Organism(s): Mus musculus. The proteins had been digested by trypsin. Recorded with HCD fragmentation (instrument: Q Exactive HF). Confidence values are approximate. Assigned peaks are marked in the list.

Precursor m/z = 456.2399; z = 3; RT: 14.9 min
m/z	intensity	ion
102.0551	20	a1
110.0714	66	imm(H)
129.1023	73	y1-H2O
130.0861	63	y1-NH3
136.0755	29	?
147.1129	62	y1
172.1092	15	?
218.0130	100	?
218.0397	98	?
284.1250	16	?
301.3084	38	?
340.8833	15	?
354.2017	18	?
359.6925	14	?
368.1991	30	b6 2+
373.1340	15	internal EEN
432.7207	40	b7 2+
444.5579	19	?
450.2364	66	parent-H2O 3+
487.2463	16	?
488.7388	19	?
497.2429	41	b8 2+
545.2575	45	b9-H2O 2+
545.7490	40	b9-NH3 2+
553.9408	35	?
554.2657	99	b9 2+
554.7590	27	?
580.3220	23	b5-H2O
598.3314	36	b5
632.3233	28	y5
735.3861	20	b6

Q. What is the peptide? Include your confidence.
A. ELRAQHEENIK, near certain, 99%